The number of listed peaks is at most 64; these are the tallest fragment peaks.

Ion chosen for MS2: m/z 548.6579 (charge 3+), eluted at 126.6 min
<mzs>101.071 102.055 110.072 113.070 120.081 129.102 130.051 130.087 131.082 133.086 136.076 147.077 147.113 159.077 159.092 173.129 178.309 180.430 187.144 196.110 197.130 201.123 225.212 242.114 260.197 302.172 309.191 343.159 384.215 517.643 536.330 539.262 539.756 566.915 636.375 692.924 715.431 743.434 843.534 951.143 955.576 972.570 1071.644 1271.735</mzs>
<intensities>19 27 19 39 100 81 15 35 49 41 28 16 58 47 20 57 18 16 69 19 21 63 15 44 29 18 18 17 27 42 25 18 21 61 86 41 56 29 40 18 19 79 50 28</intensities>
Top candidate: GTTLSLVQ(deam)KDINLLK
How sure: firm
Backbone bonds with an ion: 10 of 14
Protein: Single-stranded DNA-binding protein RIM1, mitochondrial (RIM1, P32445)
Location: 103-117
Taxon: Saccharomyces cerevisiae
Residues the ladder does not order: G1-T2, S5-L6, D10-N12
Peak identities: 129.10 (y1-H2O+); 130.09 (y1-NH3+); 131.08 (a2+); 147.11 (y1+); 159.08 (b2+); 173.13 (int. LS-CO); 187.14 (y3++); 201.12 (int. LS); 242.11 (b3-H2O+); 260.20 (y2+); 302.17 (int. TLS); 343.16 (int. DIN); 536.33 (y9++); 636.38 (y11++); 692.92 (y12++); 715.43 (y6+); 843.53 (y7+); 972.57 (y8+); 1071.64 (y9+); 1271.74 (y11+)

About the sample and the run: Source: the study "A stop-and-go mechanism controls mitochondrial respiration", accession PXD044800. In terms of species, the sample is from Saccharomyces cerevisiae. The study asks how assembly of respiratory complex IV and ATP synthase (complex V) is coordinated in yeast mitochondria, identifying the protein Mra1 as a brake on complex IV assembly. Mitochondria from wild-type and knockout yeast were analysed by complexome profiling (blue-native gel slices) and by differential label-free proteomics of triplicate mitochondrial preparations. Sample conditions: material: mitochondria. Digestion of the proteins employed trypsin. Instrument of acquisition: Orbitrap Exploris 480.